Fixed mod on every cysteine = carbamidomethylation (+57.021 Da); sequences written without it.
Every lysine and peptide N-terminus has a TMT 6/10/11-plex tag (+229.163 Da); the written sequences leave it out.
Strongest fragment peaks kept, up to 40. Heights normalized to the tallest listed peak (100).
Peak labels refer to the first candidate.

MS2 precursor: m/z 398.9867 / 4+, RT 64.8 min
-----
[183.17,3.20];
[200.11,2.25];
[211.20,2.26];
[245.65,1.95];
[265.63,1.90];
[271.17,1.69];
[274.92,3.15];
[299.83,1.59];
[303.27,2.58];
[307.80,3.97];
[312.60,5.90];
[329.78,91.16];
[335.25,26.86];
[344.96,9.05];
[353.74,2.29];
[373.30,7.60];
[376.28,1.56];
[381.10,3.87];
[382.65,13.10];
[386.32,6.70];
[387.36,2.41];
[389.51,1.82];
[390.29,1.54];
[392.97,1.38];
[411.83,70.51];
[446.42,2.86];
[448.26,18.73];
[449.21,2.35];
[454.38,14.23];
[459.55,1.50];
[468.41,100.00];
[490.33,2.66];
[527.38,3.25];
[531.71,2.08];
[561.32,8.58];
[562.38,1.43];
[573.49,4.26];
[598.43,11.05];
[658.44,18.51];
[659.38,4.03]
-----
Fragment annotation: 307.80 (b3++) | 329.78 (y5++) | 335.25 (y2) | 344.96 (b7+++) | 382.65 (b8+++) | 411.83 (b5++) | 448.26 (y3) | 449.21 (y3 isotope) | 468.41 (b6++) | 490.33 (y8++) | 561.32 (y4) | 562.38 (y4 isotope) | 573.49 (b8++) | 658.44 (y5) | 659.38 (y5 isotope)
Best match: RLDAHLPLLCR (0.99)
Theoretical neutral mass: 1591.9184 Da
Explained intensity: 81%
Backbone bonds with an ion: 6 of 10
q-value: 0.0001

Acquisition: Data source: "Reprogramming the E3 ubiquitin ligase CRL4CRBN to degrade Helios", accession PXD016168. Material from Homo sapiens was analysed. The sample: run type: fraction series; strain: Jurkat; material: cells; health: T-cell acute lymphoblastic leukemia cell line; time: 4 hours; tmt channels: vehicle (DMSO) x3, ALV1 1 µM, ALV2 1 µM; fraction: 11. The proteins underwent trypsin digestion. Instrument = Orbitrap Fusion Lumos; fragmentation = CID. The fragment scans are low resolution (about ±0.5 m/z).